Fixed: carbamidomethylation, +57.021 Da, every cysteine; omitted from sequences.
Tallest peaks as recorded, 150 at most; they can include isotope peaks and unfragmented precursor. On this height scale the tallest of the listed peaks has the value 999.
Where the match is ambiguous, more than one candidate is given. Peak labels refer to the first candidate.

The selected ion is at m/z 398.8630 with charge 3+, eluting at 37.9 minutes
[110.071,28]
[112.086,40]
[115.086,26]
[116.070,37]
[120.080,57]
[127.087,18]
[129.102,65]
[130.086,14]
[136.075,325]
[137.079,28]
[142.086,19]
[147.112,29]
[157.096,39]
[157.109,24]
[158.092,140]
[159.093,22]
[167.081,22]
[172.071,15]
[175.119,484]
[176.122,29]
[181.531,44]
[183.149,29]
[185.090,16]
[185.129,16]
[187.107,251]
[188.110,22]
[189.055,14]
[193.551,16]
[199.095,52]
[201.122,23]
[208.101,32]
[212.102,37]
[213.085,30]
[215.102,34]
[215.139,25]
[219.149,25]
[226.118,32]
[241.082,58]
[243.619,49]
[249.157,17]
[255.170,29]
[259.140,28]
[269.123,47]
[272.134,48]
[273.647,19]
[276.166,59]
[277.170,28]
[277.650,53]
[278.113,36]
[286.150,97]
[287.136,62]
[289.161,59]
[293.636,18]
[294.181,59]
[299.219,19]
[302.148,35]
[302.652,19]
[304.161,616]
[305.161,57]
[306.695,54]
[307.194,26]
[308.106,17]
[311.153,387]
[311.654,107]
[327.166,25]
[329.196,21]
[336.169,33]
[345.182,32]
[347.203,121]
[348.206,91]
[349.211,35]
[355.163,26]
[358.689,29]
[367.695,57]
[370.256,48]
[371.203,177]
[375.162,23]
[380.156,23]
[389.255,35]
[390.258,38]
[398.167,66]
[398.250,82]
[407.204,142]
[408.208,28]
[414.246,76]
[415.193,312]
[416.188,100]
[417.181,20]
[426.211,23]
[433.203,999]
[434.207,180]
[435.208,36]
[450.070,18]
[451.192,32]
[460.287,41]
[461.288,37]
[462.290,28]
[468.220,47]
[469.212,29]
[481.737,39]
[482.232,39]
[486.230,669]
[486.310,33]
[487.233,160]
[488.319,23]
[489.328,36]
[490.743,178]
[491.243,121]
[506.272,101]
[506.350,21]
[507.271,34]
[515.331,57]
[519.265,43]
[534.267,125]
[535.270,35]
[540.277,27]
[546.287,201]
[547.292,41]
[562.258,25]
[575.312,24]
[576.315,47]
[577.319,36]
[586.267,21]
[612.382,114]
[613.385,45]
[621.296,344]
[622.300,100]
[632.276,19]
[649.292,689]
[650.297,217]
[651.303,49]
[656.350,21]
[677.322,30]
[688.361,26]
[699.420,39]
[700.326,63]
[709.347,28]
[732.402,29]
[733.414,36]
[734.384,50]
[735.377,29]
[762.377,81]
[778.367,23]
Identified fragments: 175.119 [y1 +R], 304.161 [y2 +E], 433.203 [y3 +E], 546.287 [y4 +L], 273.647 [y4²⁺], 709.347 [y5 +Y], 490.743 [y7²⁺ +RD], 540.277 [y8²⁺ +V], 215.102 [b2 +DV], 371.203 [b3 +R], 486.230 [b4 +D], 243.619 [b4²⁺], 649.292 [b5 +Y], 762.377 [b6 +L], 157.109 [y1-H2O], 158.092 [y1-NH3], 286.150 [y2-H2O], 287.136 [y2-NH3], 415.193 [y3-H2O], 208.101 [y3-H2O²⁺], 481.737 [y7-H2O²⁺], 482.232 [y7-NH3²⁺], 468.220 [b4-H2O], 187.107 [a2], 621.296 [a5], 734.384 [a6], 272.134 [RD internal], 534.267 [VRDY internal], 112.086 [imm R-NH3], 136.075 [imm Y], 137.079 [imm Y 13C], 176.122 [y1 13C], 188.110 [a2 13C], 434.207 [y3 13C], 435.208 [y3 13C2], 487.233 [b4 13C], 491.243 [y7²⁺ 13C], 535.270 [VRDY internal 13C], 547.292 [y4 13C], 622.300 [a5 13C], 650.297 [b5 13C], 651.303 [b5 13C2]
Peptide: DVRDYLEER
Match confidence: 99%
Other contenders: none
Mods: none; Mass error: -0.4 ppm; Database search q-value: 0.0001; Protein's organism: Homo sapiens; Order not fixed by the main ion series: none
Another precursor seems to contribute: KLFVQDLATR (3+, m/z 397.57): 276.166 [y2], 347.203 [y3], 389.255 [b3], 460.287 [y4], 488.319 [b4], 575.312 [y5]

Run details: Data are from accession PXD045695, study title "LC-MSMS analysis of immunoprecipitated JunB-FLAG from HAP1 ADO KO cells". Sample organism: Homo sapiens. Flag-Trap immunoprecipitation of JUNB-FLAG, on-bead reduction (DTT), alkylation (chloroacetamide), overnight Arg-C digestion, C18 desalting; nanoLC (Ultimate 3000, EASY-spray) coupled to Orbitrap Eclipse, label-free DDA. Sample details: strain: HAP1; material: cells; genotype: ADO knockout, transfected with JUNB-FLAG plasmid; health: chronic myelogenous leukemia derived cell line; treatment: non-targeting control siRNA; dose: 25 nM siRNA; medium: IMDM; extract: JUNB-FLAG immunoprecipitation (Flag-Trap), Arg-C digest. Fragmentation was carried out by HCD, with Orbitrap Eclipse as the instrument.